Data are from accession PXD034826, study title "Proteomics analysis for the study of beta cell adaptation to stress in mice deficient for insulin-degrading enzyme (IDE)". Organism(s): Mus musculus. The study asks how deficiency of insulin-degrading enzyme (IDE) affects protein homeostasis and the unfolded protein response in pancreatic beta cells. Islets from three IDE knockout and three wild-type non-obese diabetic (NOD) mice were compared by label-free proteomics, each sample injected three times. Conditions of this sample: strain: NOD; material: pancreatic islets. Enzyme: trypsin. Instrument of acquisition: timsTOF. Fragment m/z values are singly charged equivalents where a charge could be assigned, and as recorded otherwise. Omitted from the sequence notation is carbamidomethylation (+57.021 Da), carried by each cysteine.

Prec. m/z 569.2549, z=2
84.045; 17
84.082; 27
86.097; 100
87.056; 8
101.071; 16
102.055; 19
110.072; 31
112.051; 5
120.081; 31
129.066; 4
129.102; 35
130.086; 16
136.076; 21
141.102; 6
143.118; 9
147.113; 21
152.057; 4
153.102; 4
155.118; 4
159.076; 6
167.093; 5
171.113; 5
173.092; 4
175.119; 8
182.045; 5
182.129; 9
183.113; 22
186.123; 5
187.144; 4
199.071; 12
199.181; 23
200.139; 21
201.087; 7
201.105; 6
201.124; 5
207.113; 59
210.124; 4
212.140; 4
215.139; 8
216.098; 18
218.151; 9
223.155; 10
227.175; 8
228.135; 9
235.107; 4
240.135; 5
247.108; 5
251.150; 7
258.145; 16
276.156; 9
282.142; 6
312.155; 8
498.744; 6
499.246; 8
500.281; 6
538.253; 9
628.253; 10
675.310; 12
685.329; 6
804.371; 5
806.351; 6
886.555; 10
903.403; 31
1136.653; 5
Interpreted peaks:
147.113,y1
276.156,y2
538.253,y4
675.310,y5
806.351,y6
903.403,y7
235.107,b2
129.102,y1-H2O
130.086,y1-NH3
258.145,y2-H2O
207.113,a2
628.253,internal PMHFD
84.045,E-H2O immonium
84.082,K-NH3 immonium
102.055,E immonium
110.072,H immonium
120.081,F immonium
Assignment: SFPMHFDEK (confidence 99%)
Elemental formula: C52H72N12O15S
Matched intensity: 43%
Cleavages seen: 6 of 8
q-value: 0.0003
Organism: Mus musculus
Order not fixed by the main ion series: S1-F2, F6-D7